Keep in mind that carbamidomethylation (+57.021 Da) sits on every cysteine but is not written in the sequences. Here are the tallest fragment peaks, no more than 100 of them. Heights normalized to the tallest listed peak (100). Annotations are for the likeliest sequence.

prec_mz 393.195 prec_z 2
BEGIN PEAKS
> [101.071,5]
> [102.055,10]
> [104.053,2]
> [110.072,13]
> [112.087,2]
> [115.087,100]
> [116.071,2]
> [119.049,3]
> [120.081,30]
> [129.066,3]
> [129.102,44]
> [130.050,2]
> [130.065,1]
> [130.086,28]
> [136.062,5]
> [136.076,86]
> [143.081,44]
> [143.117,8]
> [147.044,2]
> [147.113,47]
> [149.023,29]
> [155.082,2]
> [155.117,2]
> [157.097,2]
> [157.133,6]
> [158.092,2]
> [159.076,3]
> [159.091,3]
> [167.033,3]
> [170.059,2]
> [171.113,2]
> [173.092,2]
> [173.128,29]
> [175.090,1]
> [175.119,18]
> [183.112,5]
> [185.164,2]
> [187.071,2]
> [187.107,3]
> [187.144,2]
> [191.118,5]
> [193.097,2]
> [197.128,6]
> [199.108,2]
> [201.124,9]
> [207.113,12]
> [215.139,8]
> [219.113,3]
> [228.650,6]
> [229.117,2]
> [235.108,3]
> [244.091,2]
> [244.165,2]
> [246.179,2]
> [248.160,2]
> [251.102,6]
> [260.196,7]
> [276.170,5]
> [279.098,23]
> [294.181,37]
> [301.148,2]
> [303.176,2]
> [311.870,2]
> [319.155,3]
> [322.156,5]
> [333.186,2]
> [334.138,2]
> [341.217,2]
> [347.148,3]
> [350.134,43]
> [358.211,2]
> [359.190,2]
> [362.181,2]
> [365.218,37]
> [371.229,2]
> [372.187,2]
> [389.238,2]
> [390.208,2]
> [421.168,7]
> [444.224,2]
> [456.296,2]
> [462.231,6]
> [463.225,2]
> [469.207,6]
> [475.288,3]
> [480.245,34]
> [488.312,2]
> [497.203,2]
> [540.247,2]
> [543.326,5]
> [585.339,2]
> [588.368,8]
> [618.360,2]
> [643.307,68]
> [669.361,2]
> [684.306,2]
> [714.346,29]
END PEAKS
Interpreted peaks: 147.11 -> y(1) +K; 294.18 -> y(2) +F; 365.22 -> y(3) +A; 480.25 -> y(4) +D; 643.31 -> y(5) +Y; 322.16 -> y(5)²⁺; 714.35 -> y(6) +A; 143.08 -> b(2) +AA; 421.17 -> b(4) +YD; 129.10 -> y(1)-H2O; 130.09 -> y(1)-NH3; 276.17 -> y(2)-H2O; 462.23 -> y(4)-H2O; 115.09 -> a(2); 159.08 -> internal DA-CO; 187.07 -> internal DA; 191.12 -> internal AF-CO; 207.11 -> internal AY-CO; 219.11 -> internal AF; 235.11 -> internal AY; 251.10 -> internal YD-CO; 279.10 -> internal YD; 334.14 -> internal DAF; 350.13 -> internal AYD; 497.20 -> internal YDAF; 120.08 -> imm. F; 136.08 -> imm. Y
Proposed peptide: AAYDAFK [99%]
Mods: none
Chemical formula: C37H52N8O11
Monoisotopic mass: 784.3756 Da
Residues the ladder does not order: none

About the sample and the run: Peptides were produced with trypsin as the protease. Tandem mass spectra were obtained on Q Exactive HF by means of HCD fragmentation.